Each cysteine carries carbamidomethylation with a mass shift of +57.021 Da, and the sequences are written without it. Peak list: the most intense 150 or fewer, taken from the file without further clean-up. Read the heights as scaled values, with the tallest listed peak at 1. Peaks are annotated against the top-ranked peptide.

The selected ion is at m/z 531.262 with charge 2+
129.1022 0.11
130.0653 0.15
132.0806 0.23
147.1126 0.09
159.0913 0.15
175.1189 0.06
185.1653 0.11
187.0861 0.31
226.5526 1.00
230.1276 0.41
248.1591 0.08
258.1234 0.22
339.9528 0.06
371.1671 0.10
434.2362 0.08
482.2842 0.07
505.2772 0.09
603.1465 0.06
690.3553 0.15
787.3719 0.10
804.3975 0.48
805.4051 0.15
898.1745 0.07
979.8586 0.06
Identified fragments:
m/z 147.1126: y1
m/z 248.1591: y2
m/z 434.2362: y3
m/z 505.2772: y4
m/z 690.3553: y6
m/z 804.3975: y7
m/z 258.1234: b2
m/z 129.1022: y1-H2O
m/z 787.3719: y7-NH3
m/z 230.1276: a2
m/z 371.1671: internal NGQA
m/z 159.0913: Imm-W
m/z 805.4051: y7 iso1
Peptide: AWNGQAWTK
Estimated probability: 99%
Modifications: none | Elemental formula: C49H68N14O13 | Theoretical neutral mass: 1060.5090 Da | Matched intensity: 50% | Source protein: Peptide/nickel transport system substrate-binding protein (SAMN02745226_00706, A0A1M7SBG3) | Residues: 431-439 | Species: Fervidobacterium gondwanense | Neutral mass: 1060.509 Da

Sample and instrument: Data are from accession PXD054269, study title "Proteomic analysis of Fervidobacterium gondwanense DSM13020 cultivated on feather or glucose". The sample under study is from Fervidobacterium gondwanense DSM 13020. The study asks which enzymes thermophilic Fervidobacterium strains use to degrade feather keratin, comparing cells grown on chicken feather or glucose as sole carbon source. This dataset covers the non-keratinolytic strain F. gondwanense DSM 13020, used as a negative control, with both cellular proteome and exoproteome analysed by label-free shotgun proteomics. Proteolysis: trypsin. Instrument = Orbitrap Exploris 480.